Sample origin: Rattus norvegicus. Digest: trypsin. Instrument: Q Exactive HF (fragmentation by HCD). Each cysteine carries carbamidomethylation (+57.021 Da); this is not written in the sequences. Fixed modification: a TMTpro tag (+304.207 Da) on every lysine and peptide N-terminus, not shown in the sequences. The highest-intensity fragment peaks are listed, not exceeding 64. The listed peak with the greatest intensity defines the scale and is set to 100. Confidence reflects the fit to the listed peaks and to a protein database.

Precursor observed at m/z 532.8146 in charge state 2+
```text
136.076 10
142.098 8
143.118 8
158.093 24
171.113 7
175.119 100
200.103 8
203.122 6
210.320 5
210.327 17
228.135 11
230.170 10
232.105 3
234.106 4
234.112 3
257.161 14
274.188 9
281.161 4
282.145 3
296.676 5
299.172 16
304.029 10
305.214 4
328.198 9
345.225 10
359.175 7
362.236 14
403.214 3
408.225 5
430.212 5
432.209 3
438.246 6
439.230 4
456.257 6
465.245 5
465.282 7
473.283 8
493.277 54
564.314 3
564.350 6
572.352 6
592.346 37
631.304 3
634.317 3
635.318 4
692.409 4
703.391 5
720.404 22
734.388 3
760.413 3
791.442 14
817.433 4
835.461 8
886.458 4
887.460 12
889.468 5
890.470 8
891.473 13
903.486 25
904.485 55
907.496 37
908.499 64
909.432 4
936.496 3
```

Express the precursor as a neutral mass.
1063.615 Da, the result of (m/z minus 1.00728) times 2.

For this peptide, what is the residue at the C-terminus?
R (arginine).

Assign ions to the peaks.
175.119 is y1, 274.188 is y2, 345.225 is y3, 473.283 is y4, 572.352 is y5, 703.391 is y6, 362.236 is b1, 493.277 is b2, 592.346 is b3, 720.404 is b4, 791.442 is b5, 158.093 is y1-NH3, 257.161 is y2-NH3, 328.198 is y3-NH3, 456.257 is y4-NH3, 465.282 is a2, 564.350 is a3, 692.409 is a4, 143.118 is internal AV-CO, 171.113 is internal AV, 200.103 is internal QA, 228.135 is internal VQ, 299.172 is internal VQA, 359.175 is internal MVQ, 430.212 is internal MVQA, 305.214 is whole tag

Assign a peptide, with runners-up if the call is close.
GMVQAVR (0.99)

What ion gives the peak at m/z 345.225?
At m/z 345.225 the ion is y3, which denotes the last 3 residues (AVR), charge 1+.

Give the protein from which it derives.
Cytosolic 10-formyltetrahydrofolate dehydrogenase (Aldh1l1, P28037), residues 175 to 181 (other genes whose proteins hold it: 1).

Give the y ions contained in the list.
y1, y2, y3, y4, y5 and y6.

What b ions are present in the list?
b1, b2, b3, b4 and b5.